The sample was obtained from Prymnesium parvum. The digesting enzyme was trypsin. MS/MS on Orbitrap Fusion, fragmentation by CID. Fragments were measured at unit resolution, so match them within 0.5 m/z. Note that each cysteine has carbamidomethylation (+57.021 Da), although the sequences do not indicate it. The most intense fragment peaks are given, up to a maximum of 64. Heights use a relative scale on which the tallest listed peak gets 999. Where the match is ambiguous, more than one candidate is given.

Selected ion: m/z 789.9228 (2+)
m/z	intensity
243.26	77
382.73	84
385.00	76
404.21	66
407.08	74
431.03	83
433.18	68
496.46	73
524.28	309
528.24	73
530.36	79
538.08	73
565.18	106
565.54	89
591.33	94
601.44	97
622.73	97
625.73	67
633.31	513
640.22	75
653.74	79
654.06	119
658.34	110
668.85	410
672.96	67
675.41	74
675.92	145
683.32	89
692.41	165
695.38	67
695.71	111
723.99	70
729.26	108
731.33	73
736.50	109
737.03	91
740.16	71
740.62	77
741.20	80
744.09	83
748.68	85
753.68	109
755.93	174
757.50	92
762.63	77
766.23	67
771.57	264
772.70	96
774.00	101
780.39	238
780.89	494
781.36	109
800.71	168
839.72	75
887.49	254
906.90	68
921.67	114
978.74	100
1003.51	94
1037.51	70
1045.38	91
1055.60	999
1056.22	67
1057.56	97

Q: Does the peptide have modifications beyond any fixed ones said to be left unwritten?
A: No, none to report.

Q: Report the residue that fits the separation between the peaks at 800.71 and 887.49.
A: gap=86.78; residue=serine (S); residue mass=87.03

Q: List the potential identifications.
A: {"LEAPLPASAAGPSQAAK": "confident, 99%"}

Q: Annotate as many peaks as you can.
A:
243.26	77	b2
382.73	84	unassigned
385.00	76	unassigned
404.21	66	unassigned
407.08	74	unassigned
431.03	83	unassigned
433.18	68	unassigned
496.46	73	a5
524.28	309	b5
528.24	73	y12++
530.36	79	unassigned
538.08	73	unassigned
565.18	106	unassigned
565.54	89	unassigned
591.33	94	unassigned
601.44	97	y6
622.73	97	unassigned
625.73	67	unassigned
633.31	513	y14++
640.22	75	unassigned
653.74	79	unassigned
654.06	119	unassigned
658.34	110	y7
668.85	410	y15++
672.96	67	unassigned
675.41	74	unassigned
675.92	145	unassigned
683.32	89	unassigned
692.41	165	b7
695.38	67	unassigned
695.71	111	unassigned
723.99	70	unassigned
729.26	108	y8
731.33	73	unassigned
736.50	109	unassigned
737.03	91	unassigned
740.16	71	unassigned
740.62	77	unassigned
741.20	80	unassigned
744.09	83	unassigned
748.68	85	unassigned
753.68	109	unassigned
755.93	174	unassigned
757.50	92	unassigned
762.63	77	unassigned
766.23	67	unassigned
771.57	264	unassigned
772.70	96	unassigned
774.00	101	unassigned
780.39	238	unassigned
780.89	494	precursor-H2O++
781.36	109	unassigned
800.71	168	y9
839.72	75	unassigned
887.49	254	y10
906.90	68	unassigned
921.67	114	b10
978.74	100	b11
1003.51	94	unassigned
1037.51	70	y12-H2O
1045.38	91	unassigned
1055.60	999	y12
1056.22	67	unassigned
1057.56	97	b12-H2O